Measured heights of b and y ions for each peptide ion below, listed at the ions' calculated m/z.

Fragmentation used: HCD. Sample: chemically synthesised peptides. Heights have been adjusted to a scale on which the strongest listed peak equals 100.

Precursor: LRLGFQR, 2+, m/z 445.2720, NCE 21
#1 {175.119, 91} = y1
#2 {270.192, 42} = b2
#3 {303.178, 9} = y2
#4 {383.277, 7} = b3
#5 {388.730, 13} = y6++
#6 {507.267, 30} = y4
#7 {587.366, 25} = b5
#8 {620.352, 100} = y5
#9 {715.425, 85} = b6

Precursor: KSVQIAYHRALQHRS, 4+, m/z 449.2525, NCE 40
#1 {200.109, 2} = y3++
#2 {216.134, 3} = b2
#3 {262.151, 8} = y2
#4 {315.203, 12} = b3
#5 {335.521, 5} = y8+++
#6 {389.876, 5} = y9+++
#7 {399.210, 8} = y3
#8 {434.249, 12} = y7++
#9 {443.261, 17} = b4
#10 {502.778, 53} = y8++
#11 {527.268, 8} = y4
#12 {556.345, 12} = b5
#13 {584.310, 80} = y9++
#14 {619.829, 100} = y10++
#15 {640.353, 7} = y5
#16 {676.371, 40} = y11++
#17 {711.390, 19} = y6
#18 {740.400, 31} = y12++
#19 {789.934, 3} = y13++

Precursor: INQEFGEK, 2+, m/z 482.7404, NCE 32
#1 {147.113, 13} = y1
#2 {228.134, 17} = b2
#3 {276.155, 5} = y2
#4 {333.177, 30} = y3
#5 {356.193, 2} = b3
#6 {426.198, 2} = y7++
#7 {480.245, 50} = y4
#8 {609.288, 32} = y5
#9 {632.304, 1} = b5
#10 {737.346, 36} = y6
#11 {851.389, 100} = y7

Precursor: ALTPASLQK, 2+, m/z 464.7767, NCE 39
#1 {147.113, 22} = y1
#2 {185.128, 100} = b2
#3 {275.171, 27} = y2
#4 {286.176, 12} = b3
#5 {322.192, 52} = y6++
#6 {372.716, 2} = y7++
#7 {388.255, 17} = y3
#8 {475.287, 41} = y4
#9 {546.325, 44} = y5
#10 {643.377, 70} = y6
#11 {744.425, 15} = y7
#12 {857.509, 1} = y8

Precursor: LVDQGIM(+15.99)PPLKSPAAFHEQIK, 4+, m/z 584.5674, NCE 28
#1 {147.113, 11} = y1
#2 {213.160, 60} = b2
#3 {260.197, 6} = y2
#4 {327.682, 6} = y5++
#5 {328.187, 15} = b3
#6 {401.216, 4} = y6++
#7 {456.245, 5} = b4
#8 {517.298, 5} = y4
#9 {520.780, 9} = y9++
#10 {521.628, 12} = y14+++
#11 {564.296, 6} = y10++
#12 {570.640, 25} = y15+++
#13 {608.334, 6} = y16+++
#14 {627.341, 60} = y17+++
#15 {628.343, 17} = y11++
#16 {654.357, 6} = y5
#17 {670.028, 26} = y18+++
#18 {708.370, 100} = y19+++
#19 {733.412, 8} = y13++
#20 {741.393, 14} = y20+++
#21 {781.938, 72} = y14++
#22 {801.425, 6} = y6
#23 {855.456, 38} = y15++
#24 {911.998, 7} = y16++
#25 {940.509, 57} = y17++
#26 {1040.552, 6} = y9

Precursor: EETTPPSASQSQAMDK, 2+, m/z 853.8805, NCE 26
#1 {147.113, 1} = y1
#2 {259.092, 5} = b2
#3 {262.140, 2} = y2
#4 {360.140, 3} = b3
#5 {393.180, 1} = y3
#6 {461.188, 5} = b4
#7 {464.217, 1} = y4
#8 {558.241, 1} = b5
#9 {575.264, 1} = y11++
#10 {592.276, 1} = y5
#11 {623.790, 100} = y12++
#12 {655.293, 1} = b6
#13 {674.314, 7} = y13++
#14 {679.308, 2} = y6
#15 {724.838, 1} = y14++
#16 {807.367, 1} = y7
#17 {813.362, 1} = b8
#18 {894.399, 5} = y8
#19 {965.436, 2} = y9
#20 {1052.468, 2} = y10
#21 {1149.521, 8} = y11
#22 {1246.573, 40} = y12
#23 {1347.621, 2} = y13
#24 {1448.669, 1} = y14

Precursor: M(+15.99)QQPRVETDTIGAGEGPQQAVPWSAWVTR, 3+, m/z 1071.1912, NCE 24
#1 {175.119, 4} = y1
#2 {276.101, 3} = b2
#3 {276.167, 5} = y2
#4 {375.235, 4} = y3
#5 {404.160, 3} = b3
#6 {501.761, 9} = y8++
#7 {561.314, 6} = y4
#8 {601.777, 2} = b10++
#9 {632.352, 6} = y5
#10 {686.830, 3} = b12++
#11 {719.383, 4} = y6
#12 {722.348, 5} = b13++
#13 {750.859, 3} = b14++
#14 {763.399, 9} = y13++
#15 {791.910, 6} = y14++
#16 {884.942, 5} = y16++
#17 {885.425, 8} = b7
#18 {948.971, 4} = y18++
#19 {956.447, 5} = b18++
#20 {1002.516, 100} = y8
#21 {1005.513, 3} = y19++
#22 {1020.476, 10} = b19++
#23 {1055.995, 15} = b20++
#24 {1101.584, 14} = y9
#25 {1105.529, 24} = b21++
#26 {1172.621, 12} = y10
#27 {1300.680, 4} = y11
#28 {1315.631, 8} = b11
#29 {1443.690, 7} = b13
#30 {1525.791, 4} = y13
#31 {1582.812, 4} = y14
#32 {1629.754, 8} = b15
#33 {1686.775, 5} = b16

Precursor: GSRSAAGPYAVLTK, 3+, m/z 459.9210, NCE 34
#1 {147.113, 48} = y1
#2 {248.160, 25} = y2
#3 {301.162, 5} = b3
#4 {342.675, 11} = b8++
#5 {361.245, 20} = y3
#6 {388.194, 5} = b4
#7 {396.237, 25} = y7++
#8 {459.231, 14} = b5
#9 {460.266, 72} = y9++
#10 {530.268, 26} = b6
#11 {531.350, 36} = y5
#12 {587.290, 100} = b7
#13 {694.413, 38} = y6
#14 {791.466, 5} = y7
#15 {847.406, 6} = b9

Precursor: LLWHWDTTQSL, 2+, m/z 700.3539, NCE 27
#1 {110.071, 3} = imm(H)
#2 {132.102, 28} = y1
#3 {219.134, 100} = y2
#4 {227.175, 14} = b2
#5 {347.193, 12} = y3
#6 {413.255, 1} = b3
#7 {448.240, 4} = y4
#8 {476.737, 3} = b7++
#9 {527.261, 6} = b8++
#10 {549.288, 3} = y5
#11 {550.314, 14} = b4
#12 {591.291, 12} = b9++
#13 {634.807, 23} = b10++
#14 {736.393, 12} = b5
#15 {850.394, 1} = y7
#16 {851.420, 19} = b6
#17 {952.468, 24} = b7
#18 {987.453, 3} = y8
#19 {1053.515, 26} = b8
#20 {1173.532, 7} = y9
#21 {1181.574, 37} = b9
#22 {1268.606, 7} = b10
#23 {1286.616, 2} = y10

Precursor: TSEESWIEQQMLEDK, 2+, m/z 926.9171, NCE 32
#1 {147.113, 14} = y1
#2 {189.087, 21} = b2
#3 {262.140, 37} = y2
#4 {318.130, 18} = b3
#5 {391.182, 23} = y3
#6 {447.172, 17} = b4
#7 {504.266, 36} = y4
#8 {534.204, 10} = b5
#9 {635.307, 35} = y5
#10 {720.284, 11} = b6
#11 {763.365, 22} = y6
#12 {833.368, 6} = b7
#13 {891.424, 30} = y7
#14 {1020.467, 100} = y8
#15 {1133.551, 82} = y9
#16 {1319.630, 44} = y10
#17 {1406.662, 42} = y11
#18 {1535.705, 13} = y12
#19 {1664.747, 4} = y13

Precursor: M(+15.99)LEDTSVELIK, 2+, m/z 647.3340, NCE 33
#1 {147.113, 77} = y1
#2 {260.197, 59} = y2
#3 {261.127, 90} = b2
#4 {373.281, 47} = y3
#5 {390.169, 61} = b3
#6 {502.324, 48} = y4
#7 {505.196, 11} = b4
#8 {601.392, 26} = y5
#9 {606.244, 5} = b5
#10 {688.424, 43} = y6
#11 {693.276, 2} = b6
#12 {789.472, 47} = y7
#13 {792.344, 3} = b7
#14 {904.499, 78} = y8
#15 {921.387, 5} = b8
#16 {1033.541, 100} = y9
#17 {1146.625, 18} = y10